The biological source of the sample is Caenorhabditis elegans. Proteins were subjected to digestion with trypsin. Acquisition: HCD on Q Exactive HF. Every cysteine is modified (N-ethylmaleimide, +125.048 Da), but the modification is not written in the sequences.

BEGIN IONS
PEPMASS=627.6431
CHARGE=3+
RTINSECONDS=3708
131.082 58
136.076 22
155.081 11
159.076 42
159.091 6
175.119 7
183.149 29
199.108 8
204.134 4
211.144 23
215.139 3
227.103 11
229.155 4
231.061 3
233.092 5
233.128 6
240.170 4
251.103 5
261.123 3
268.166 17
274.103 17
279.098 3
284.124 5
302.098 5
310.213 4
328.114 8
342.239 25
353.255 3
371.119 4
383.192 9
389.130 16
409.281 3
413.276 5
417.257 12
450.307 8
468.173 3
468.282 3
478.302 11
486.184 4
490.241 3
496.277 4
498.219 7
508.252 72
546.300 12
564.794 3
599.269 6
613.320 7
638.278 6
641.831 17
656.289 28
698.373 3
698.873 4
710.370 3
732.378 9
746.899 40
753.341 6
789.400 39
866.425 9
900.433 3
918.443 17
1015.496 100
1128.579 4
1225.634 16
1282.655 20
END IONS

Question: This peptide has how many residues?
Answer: It has 16 residues.

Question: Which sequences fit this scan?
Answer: SADDPLGPLPEGWEK(gg)R
Confidence: confident

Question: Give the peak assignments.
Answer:
| m/z | ion |
|---|---|
| 131.082 | a(2)+ |
| 155.081 | GP internal |
| 159.076 | b(2)+ |
| 159.091 | imm W |
| 175.119 | y(1)+ |
| 183.149 | PL-CO internal |
| 199.108 | PE-CO internal |
| 211.144 | PL internal |
| 227.103 | PE internal |
| 231.061 | DD internal |
| 268.166 | PLG internal |
| 274.103 | b(3)+ |
| 284.124 | PEG internal |
| 302.098 | ADD internal |
| 328.114 | DDP internal |
| 371.119 | b(4)-H2O+ |
| 383.192 | DPLG internal |
| 389.130 | b(4)+ |
| 417.257 | y(2)+ |
| 468.173 | b(5)-H2O+ |
| 478.302 | PLGPL internal |
| 486.184 | b(5)+ |
| 508.252 | y(7)++ |
| 546.300 | y(3)+ |
| 564.794 | y(8)++ |
| 599.269 | b(6)+ |
| 613.320 | y(9)++ |
| 638.278 | b(7)-H2O+ |
| 641.831 | y(10)++ |
| 656.289 | b(7)+ |
| 698.373 | y(11)++ |
| 698.873 | y(11)++ iso1 |
| 732.378 | y(4)+ |
| 746.899 | y(12)++ |
| 753.341 | b(8)+ |
| 789.400 | y(5)+ |
| 866.425 | b(9)+ |
| 900.433 | y(6)-H2O+ |
| 918.443 | y(6)+ |
| 1015.496 | y(7)+ |
| 1128.579 | y(8)+ |
| 1225.634 | y(9)+ |
| 1282.655 | y(10)+ |

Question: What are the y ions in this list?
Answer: y1, y2, y3, y4, y5, y6, y7, y8, y9, y10, y11 and y12.

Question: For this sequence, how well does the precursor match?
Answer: The calculated value is m/z 627.6428, and the resulting error is +0.5 ppm.

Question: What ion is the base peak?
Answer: The ion observed at m/z 1015.496 is y(7)+. It represents the last 7 residues (PEGWEKR), charge 1+.

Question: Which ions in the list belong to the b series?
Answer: b2, b3, b4, b5, b6, b7, b8 and b9.